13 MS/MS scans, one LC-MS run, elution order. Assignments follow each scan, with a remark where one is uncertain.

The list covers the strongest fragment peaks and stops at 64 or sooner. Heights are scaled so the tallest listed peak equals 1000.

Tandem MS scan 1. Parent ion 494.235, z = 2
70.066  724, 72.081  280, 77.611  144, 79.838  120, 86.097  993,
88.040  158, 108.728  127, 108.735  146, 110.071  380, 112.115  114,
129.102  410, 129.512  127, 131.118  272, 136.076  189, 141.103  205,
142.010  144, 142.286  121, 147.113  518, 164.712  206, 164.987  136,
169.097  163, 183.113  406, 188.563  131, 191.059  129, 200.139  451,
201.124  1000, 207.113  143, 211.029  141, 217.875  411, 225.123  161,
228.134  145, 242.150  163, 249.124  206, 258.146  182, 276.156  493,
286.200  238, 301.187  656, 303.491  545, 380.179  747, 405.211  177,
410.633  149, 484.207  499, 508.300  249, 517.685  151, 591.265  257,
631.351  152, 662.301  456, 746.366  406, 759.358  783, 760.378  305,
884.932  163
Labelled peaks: 147.113 y1 | 276.156 y2 | 591.265 y5 | 662.301 y6 | 759.358 y7 | 380.179 y7^2 | 129.102 y1-H2O | 258.146 y2-H2O | 201.124 a2 | 484.207 internal PAAED | 70.066 imm. P | 72.081 imm. V | 88.040 imm. D
Proposed peptides:
1. EVPAAEDEK (almost certain, 99%)
PTMs: none
Intensity explained: 41%
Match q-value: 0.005
Source protein: Gem-associated protein 5 (rig, Q86BY9)
Order not fixed by the main ion series: E1-V2, A5-D7

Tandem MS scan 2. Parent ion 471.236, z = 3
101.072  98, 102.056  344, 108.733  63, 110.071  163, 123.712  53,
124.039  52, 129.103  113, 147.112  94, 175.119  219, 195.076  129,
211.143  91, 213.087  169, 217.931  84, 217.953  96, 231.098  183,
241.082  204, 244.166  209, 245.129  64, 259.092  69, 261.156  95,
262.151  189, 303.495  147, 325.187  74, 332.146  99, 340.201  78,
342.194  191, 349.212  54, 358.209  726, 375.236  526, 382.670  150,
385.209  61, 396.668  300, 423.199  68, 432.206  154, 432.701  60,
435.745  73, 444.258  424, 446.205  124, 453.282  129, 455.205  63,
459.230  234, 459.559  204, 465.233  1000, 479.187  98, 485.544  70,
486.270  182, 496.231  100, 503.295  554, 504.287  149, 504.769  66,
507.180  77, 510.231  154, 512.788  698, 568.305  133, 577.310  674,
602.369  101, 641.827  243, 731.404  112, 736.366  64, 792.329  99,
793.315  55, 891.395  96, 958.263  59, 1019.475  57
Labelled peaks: 175.119 y1 | 262.151 y2 | 375.236 y3 | 503.295 y4 | 602.369 y5 | 731.404 y6 | 444.258 y7^2 | 512.788 y8^2 | 342.194 y8^3 | 577.310 y9^2 | 385.209 y9^3 | 641.827 y10^2 | 259.092 b2 | 455.205 b7^2 | 245.129 y2-NH3 | 358.209 y3-NH3 | 486.270 y4-NH3 | 435.745 y7-NH3^2 | 568.305 y9-H2O^2 | 241.082 b2-H2O | 507.180 b4-H2O | 332.146 b5-H2O^2 | 792.329 b6-H2O | 793.315 b6-NH3 | 396.668 b6-H2O^2 | 891.395 b7-H2O | 446.205 b7-H2O^2 | 510.231 b8-H2O^2 | 102.056 a1 | 231.098 a2 | 465.233 precursor-H2O^3 | 101.072 imm. Q | 110.071 imm. H
Proposed peptides:
1. EEEHREVQLSR (almost certain, 99%)
PTMs: none
Intensity explained: 72%
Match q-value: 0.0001
Source protein: Glutathione synthetase (Gss2, Q86B44)
Order not fixed by the main ion series: none

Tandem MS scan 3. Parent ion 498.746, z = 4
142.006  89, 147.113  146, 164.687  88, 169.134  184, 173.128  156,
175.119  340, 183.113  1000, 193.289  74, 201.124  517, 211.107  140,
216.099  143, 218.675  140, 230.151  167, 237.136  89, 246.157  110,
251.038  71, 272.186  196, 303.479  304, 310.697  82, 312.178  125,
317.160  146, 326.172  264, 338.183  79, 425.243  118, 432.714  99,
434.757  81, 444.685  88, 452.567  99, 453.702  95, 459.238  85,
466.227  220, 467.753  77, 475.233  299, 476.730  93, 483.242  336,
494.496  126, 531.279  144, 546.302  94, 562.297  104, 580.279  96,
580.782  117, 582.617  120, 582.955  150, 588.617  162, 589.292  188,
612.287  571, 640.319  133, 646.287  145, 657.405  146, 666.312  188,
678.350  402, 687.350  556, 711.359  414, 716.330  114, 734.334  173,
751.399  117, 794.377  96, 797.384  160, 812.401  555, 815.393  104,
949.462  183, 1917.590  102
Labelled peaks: 175.119 y1 | 312.178 y2 | 483.242 y4 | 612.287 y5 | 711.359 y6 | 812.401 y7 | 949.462 y8 | 475.233 y8^2 | 317.160 y8^3 | 589.292 y10^2 | 687.350 y12^2 | 751.399 y13^2 | 588.617 y15^3 | 716.330 b6 | 815.393 b7 | 466.227 y8-H2O^2 | 580.279 y10-H2O^2 | 580.782 y10-NH3^2 | 678.350 y12-H2O^2 | 211.107 b2-H2O | 797.384 b7-H2O | 201.124 a2 | 494.496 precursor-NH3^4 | 230.151 internal TK | 237.136 internal VH | 326.172 internal PVE | 338.183 internal VHT | 425.243 internal PVEV | 562.297 internal PVEVH
Proposed peptides:
1. EVC[+58.0055]TKPVEVHTVEGNHR (highly likely, 90%)

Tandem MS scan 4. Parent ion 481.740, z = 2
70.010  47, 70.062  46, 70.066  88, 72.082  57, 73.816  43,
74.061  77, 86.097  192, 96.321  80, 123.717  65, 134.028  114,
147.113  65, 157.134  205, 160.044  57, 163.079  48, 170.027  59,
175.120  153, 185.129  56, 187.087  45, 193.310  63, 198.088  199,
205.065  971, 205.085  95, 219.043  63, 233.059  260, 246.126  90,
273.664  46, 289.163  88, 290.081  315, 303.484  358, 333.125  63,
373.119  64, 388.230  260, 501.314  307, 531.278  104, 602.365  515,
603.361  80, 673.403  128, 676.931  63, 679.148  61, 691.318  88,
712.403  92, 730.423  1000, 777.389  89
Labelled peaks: 175.120 y1 | 289.163 y2 | 388.230 y3 | 501.314 y4 | 602.365 y5 | 673.403 y6 | 730.423 y7 | 233.059 b2 | 290.081 b3 | 712.403 y7-H2O | 205.065 a2 | 219.043 internal C[+58.0055]G | 72.082 imm. V | 74.061 imm. T | 86.097 imm. L/I
Proposed peptides:
1. AC[+58.0055]GATIVNR (highly likely, 90%)
Source protein: T-complex protein 1 subunit gamma (CCT3, P48605)

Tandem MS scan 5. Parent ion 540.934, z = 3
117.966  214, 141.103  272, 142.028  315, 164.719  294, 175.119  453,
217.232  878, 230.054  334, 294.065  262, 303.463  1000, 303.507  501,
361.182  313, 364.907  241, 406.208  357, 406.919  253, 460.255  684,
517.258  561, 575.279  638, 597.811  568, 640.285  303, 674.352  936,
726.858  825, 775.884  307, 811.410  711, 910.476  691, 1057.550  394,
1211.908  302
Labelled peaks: 175.119 y1 | 361.182 y3 | 460.255 y4 | 575.279 y5 | 674.352 y6 | 811.410 y7 | 406.208 y7^2 | 910.476 y8 | 1057.550 y9 | 597.811 y10^2 | 726.858 y13^2 | 517.258 y14^3 | 141.103 a2 | 640.285 internal PGNSHF
Proposed peptides:
1. APGNSHFVHVDVGER (almost certain, 99%)
PTMs: none
Intensity explained: 61%
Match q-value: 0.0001
Source protein: Thioredoxin domain-containing protein 17 (cl, Q9VMQ9)
Order not fixed by the main ion series: G3-S5, G13-E14

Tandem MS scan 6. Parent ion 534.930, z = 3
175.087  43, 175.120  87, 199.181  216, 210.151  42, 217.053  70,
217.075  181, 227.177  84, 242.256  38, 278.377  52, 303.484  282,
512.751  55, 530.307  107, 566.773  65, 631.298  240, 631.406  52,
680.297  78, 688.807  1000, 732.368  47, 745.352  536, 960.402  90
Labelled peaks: 175.120 y1 | 530.307 y4 | 732.368 y6 | 566.773 y9^2 | 631.298 y10^2 | 688.807 y11^2 | 745.352 y12^2 | 227.177 b2 | 680.297 y11-NH3^2 | 199.181 a2
Proposed peptides:
1. LLDEERDSDNQLR (almost certain, 99%)
PTMs: none
Intensity explained: 73%
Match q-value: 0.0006
Source protein: ALG-2 interacting protein X (ALiX, Q9VB05)
Order not fixed by the main ion series: E5-D7, S8-D9, N10-L12

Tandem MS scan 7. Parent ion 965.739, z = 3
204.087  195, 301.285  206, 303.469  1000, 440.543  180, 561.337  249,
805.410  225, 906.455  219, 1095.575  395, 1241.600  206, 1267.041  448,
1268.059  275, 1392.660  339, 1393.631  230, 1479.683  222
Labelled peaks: 561.337 y5 | 805.410 y7 | 906.455 y8 | 1392.660 y13 | 1479.683 y14 | 1267.041 y23^2
Proposed peptides:
1. QSM[+15.9949]PC[+58.0055]EEANHTNSPSSTNTEDSVLSR (about even, 60%)

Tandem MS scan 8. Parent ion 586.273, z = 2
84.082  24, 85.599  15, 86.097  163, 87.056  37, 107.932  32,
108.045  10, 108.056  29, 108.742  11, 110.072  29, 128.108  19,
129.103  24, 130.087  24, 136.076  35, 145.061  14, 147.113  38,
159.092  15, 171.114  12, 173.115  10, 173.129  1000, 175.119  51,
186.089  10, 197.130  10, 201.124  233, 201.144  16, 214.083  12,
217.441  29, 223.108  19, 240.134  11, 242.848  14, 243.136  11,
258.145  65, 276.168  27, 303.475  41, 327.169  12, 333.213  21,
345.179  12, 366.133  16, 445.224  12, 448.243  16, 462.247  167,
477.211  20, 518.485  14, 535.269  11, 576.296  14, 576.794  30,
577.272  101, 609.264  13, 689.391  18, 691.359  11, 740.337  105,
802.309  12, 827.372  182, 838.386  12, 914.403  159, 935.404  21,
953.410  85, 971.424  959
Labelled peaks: 175.119 y1 | 276.168 y2 | 462.247 y3 | 577.272 y4 | 740.337 y5 | 827.372 y6 | 914.403 y7 | 971.424 y8 | 201.124 b2 | 258.145 b3 | 345.179 b4 | 445.224 y3-NH3 | 953.410 y8-H2O | 477.211 y8-H2O^2 | 240.134 b3-H2O | 327.169 b4-H2O | 173.129 a2 | 145.061 internal GS | 171.114 internal LG | 366.133 internal SYD | 86.097 imm. L/I | 136.076 imm. Y | 159.092 imm. W
Proposed peptides:
1. SLGSSYDWTR (almost certain, 99%)
PTMs: none
Intensity explained: 84%
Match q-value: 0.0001
Order not fixed by the main ion series: S1-L2

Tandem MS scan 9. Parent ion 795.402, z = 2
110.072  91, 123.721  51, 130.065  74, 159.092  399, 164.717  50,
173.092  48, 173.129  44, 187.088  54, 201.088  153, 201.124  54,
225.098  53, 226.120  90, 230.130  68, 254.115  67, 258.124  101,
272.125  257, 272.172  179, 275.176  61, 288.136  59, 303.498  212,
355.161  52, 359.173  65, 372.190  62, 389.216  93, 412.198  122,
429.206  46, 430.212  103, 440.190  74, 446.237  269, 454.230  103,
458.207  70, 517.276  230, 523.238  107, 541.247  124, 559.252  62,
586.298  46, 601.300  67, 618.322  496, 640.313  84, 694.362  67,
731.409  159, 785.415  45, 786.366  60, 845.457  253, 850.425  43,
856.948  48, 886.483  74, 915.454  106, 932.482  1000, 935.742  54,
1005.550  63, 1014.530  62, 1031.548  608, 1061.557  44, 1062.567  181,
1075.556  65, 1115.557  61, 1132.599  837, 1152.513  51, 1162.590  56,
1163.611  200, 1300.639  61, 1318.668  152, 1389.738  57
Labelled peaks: 275.176 y2 | 389.216 y3 | 446.237 y4 | 517.276 y5 | 618.322 y6 | 731.409 y7 | 845.457 y8 | 932.482 y9 | 1031.548 y10 | 1132.599 y11 | 1318.668 y12 | 201.088 b2 | 272.125 b3 | 458.207 b4 | 559.252 b5 | 372.190 y3-NH3 | 429.206 y4-NH3 | 601.300 y6-NH3 | 915.454 y9-NH3 | 1014.530 y10-NH3 | 254.115 b3-H2O | 440.190 b4-H2O | 541.247 b5-H2O | 640.313 b6-H2O | 173.092 a2 | 430.212 a4 | 173.129 internal TV-CO | 201.124 internal TV | 230.130 internal AW-CO | 258.124 internal AW | 288.136 internal WT | 359.173 internal AWT | 159.092 imm. W
Proposed peptides:
1. EAAWTVSNITAGNQK (almost certain, 99%)
PTMs: none
Intensity explained: 72%
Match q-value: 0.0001
Source protein: Importin subunit alpha (Pen, P52295)
Order not fixed by the main ion series: E1-A2, Q14-K15

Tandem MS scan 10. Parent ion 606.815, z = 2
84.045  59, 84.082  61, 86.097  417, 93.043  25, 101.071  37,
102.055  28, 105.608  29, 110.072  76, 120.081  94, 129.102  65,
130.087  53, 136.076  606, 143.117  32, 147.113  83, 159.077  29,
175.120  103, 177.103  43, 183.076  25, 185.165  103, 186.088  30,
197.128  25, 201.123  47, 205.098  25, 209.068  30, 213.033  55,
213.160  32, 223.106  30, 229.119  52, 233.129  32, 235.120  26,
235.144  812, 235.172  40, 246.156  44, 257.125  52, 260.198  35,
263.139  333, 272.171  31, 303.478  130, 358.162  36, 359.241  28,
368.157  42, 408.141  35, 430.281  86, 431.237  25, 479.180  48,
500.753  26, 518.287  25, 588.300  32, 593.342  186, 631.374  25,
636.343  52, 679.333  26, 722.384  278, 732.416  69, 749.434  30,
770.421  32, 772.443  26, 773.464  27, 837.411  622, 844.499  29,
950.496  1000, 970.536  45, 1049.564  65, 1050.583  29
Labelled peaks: 175.120 y1 | 246.156 y2 | 359.241 y3 | 430.281 y4 | 593.342 y5 | 722.384 y6 | 837.411 y7 | 950.496 y8 | 1049.564 y9 | 263.139 b2 | 235.144 a2 | 185.165 internal VI-CO | 201.123 internal ID-CO | 213.160 internal VI | 229.119 internal ID | 358.162 internal IDE | 408.141 internal DEY | 479.180 internal DEYA | 84.045 imm. E-H2O | 86.097 imm. L/I | 102.055 imm. E | 136.076 imm. Y
Proposed peptides:
1. YVIDEYAIAR (almost certain, 99%)
PTMs: none
Intensity explained: 74%
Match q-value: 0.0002
Source protein: Conserved oligomeric Golgi complex subunit 6 (Cog6, Q9V564)
Order not fixed by the main ion series: none

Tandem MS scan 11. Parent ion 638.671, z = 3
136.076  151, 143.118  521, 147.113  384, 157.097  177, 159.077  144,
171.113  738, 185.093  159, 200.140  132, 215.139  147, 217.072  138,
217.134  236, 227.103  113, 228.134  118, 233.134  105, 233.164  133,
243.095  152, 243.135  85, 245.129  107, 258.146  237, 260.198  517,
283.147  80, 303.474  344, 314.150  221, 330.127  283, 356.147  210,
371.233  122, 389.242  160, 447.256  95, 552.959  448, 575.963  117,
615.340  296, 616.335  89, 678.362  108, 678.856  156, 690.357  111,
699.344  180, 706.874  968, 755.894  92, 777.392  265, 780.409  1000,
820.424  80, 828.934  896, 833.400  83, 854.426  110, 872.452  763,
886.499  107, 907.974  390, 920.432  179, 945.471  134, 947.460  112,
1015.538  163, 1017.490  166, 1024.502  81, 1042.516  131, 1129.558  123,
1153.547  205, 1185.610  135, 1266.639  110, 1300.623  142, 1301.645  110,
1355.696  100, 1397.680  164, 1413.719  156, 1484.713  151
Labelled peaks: 147.113 y1 | 260.198 y2 | 389.242 y3 | 615.340 y5 | 1185.610 y10 | 678.362 y12^2 | 706.874 y13^2 | 780.409 y14^2 | 828.934 y15^2 | 552.959 y15^3 | 872.452 y16^2 | 907.974 y17^2 | 171.113 b2 | 258.146 b3 | 371.233 y3-H2O | 820.424 y15-NH3^2 | 690.357 b14-NH3^2 | 143.118 a2 | 157.097 internal SP-CO | 159.077 internal AS | 185.093 internal SP | 215.139 internal EL-CO | 217.134 internal PF-CO | 227.103 internal PE | 228.134 internal GGL | 243.135 internal EL | 245.129 internal PF | 356.147 internal PEE
Proposed peptides:
1. VASPFGGLGDRELPEELK (almost certain, 99%)
PTMs: none
Intensity explained: 64%
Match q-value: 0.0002
Source protein: Trifunctional purine biosynthetic protein adenosine-3 (Gart, P00967)
Order not fixed by the main ion series: G7-L8, G9-L13, P14-E15

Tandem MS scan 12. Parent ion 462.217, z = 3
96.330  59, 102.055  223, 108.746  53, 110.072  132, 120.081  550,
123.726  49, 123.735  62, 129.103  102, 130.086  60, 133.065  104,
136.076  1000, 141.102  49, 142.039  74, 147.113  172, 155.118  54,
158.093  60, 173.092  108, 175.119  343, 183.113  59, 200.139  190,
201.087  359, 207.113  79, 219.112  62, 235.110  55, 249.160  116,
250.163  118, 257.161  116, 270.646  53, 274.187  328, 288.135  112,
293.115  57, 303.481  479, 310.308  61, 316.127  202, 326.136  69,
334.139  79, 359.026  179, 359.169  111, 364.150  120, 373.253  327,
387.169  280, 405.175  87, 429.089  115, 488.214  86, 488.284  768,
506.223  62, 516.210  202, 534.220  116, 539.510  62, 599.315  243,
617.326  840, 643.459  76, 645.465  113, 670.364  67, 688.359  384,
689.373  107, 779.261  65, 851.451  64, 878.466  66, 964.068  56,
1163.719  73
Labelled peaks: 175.119 y1 | 274.187 y2 | 373.253 y3 | 488.284 y4 | 617.326 y5 | 688.359 y6 | 334.139 b3 | 405.175 b4 | 534.220 b5 | 158.093 y1-NH3 | 257.161 y2-NH3 | 599.315 y5-H2O | 316.127 b3-H2O | 387.169 b4-H2O | 516.210 b5-H2O | 102.055 a1 | 506.223 a5 | 173.092 internal AE-CO | 201.087 internal AE | 219.112 internal FA | 293.115 internal EY | 364.150 internal AEY | 120.081 imm. F | 136.076 imm. Y
Proposed peptides:
1. EGFAEYAEDVVR (almost certain, 99%)
PTMs: none
Intensity explained: 66%
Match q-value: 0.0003
Source protein: FI07923p (Karybeta3, Q9VN44)
Order not fixed by the main ion series: E1-F3

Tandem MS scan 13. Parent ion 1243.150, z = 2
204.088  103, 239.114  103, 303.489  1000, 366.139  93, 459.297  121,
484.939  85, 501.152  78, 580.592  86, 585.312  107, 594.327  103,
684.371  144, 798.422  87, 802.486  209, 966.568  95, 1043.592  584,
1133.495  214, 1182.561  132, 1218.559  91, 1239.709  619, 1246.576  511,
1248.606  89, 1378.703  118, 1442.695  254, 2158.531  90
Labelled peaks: 459.297 y4 | 802.486 y7 | 1043.592 y10 | 1239.709 y12 | 239.114 b2 | 594.327 b5 | 1133.495 b9 | 1246.576 b10 | 1442.695 b12 | 1378.703 b12-CH4SO
Proposed peptides:
1. HTIELM[Oxidation]YDNIPVPGSPFVVNVK (highly likely, 90%)
PTMs: oxidation on M6
Intensity explained: 55%
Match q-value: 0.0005
Source protein: Filamin-A (cher, Q9VEN1)
Order not fixed by the main ion series: H1-T2, I3-L5, M6-N9, P11-V12, P13-S15, P16-V18, V19-K22

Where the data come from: Sample organism: Drosophila melanogaster. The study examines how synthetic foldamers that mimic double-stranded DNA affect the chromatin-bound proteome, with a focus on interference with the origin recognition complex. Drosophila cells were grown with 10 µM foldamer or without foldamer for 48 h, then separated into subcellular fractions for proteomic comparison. The sample: material: cultured cells; medium: Schneider's Drosophila medium; time: 48 h. Protease: trypsin. Setup: Q Exactive HF, HCD.